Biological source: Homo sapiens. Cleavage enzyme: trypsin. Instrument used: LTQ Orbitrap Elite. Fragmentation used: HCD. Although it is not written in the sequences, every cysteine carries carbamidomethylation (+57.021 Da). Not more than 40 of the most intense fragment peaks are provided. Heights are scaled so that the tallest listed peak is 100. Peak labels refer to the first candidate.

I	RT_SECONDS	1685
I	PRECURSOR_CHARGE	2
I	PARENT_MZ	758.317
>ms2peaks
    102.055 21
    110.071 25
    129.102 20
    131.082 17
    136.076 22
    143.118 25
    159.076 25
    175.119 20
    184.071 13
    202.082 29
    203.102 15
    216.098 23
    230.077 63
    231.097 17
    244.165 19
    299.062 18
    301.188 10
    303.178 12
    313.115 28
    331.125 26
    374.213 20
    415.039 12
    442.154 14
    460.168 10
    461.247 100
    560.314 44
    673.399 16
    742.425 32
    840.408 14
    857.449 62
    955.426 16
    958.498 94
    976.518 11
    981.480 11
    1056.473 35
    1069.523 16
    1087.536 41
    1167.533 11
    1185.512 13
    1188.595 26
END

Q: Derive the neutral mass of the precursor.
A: 1514.619 Da, found by subtracting 1.00728 from the m/z and multiplying the difference by 2.

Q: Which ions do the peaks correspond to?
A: y1+ +R = 175.12; y2+ +Q = 303.18; y3+ +A = 374.21; y4+ +S = 461.25; y5+ +V = 560.31; y6+ +L = 673.40; y8+ +DS[Phospho] = 955.43; y9+ +T = 1056.47; y10+ +E = 1185.51; b2+ +ND = 230.08; b3+ +T = 331.13; b4+ +E = 460.17; y7-H3PO4+ = 742.43; y8-H3PO4+ = 857.45; y9-H3PO4+ = 958.50; y10-H3PO4+ = 1087.54; y11-H3PO4+ = 1188.60; b3-H2O+ = 313.12; b4-H2O+ = 442.15; a2+ = 202.08; internal SA-CO = 131.08; internal SA = 159.08; internal TE-CO = 203.10; internal TE = 231.10; immonium E = 102.06

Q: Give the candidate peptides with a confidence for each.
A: NDTETDS[Phospho]LVSAQR
Match confidence: firm, 99%
Other contenders: none